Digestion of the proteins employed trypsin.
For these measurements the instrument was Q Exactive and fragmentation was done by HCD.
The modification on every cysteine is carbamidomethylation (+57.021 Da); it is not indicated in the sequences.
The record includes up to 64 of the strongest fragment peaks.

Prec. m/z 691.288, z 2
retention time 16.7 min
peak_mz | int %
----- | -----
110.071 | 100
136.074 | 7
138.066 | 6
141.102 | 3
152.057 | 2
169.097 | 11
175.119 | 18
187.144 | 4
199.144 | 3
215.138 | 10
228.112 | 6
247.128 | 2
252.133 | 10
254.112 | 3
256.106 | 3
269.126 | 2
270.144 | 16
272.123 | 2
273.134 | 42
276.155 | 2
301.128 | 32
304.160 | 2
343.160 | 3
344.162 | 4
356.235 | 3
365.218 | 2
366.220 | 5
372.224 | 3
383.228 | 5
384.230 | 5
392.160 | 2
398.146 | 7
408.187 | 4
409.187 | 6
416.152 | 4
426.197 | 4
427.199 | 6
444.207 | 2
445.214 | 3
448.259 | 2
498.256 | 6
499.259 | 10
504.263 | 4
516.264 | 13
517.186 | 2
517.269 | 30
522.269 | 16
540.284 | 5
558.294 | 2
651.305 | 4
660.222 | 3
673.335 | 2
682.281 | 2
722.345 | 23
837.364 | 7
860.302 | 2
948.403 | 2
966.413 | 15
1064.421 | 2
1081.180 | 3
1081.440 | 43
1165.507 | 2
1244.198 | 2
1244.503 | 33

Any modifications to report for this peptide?
None to report.

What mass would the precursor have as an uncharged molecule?
Computed: 1380.561 Da. Method: (m/z − 1.00728) × 2.

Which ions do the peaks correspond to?
Imm-H (110.07); Imm-Y (136.07); y1 (175.12); a2 (273.13); b2 (301.13); y2 (304.16); b3-H2O (398.15); b3 (416.15); y4 (522.27); y5 (651.31); b5 (660.22); parent-H2O²⁺ (682.28); y6 (722.35); y7 (837.36); b7 (860.30); y8-H2O (948.40); y8 (966.41); y9-NH3 (1064.42); y9 (1081.44); y10 (1244.50)

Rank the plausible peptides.
HYDEDAEFAER
Match probability: 0.99

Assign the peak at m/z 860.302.
m/z 860.302, ion b7, the first 7 residues (HYDEDAE), charge 1+.

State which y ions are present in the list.
y1, y2, y4, y5, y6, y7, y8, y9 and y10.

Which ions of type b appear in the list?
b2, b3, b5 and b7.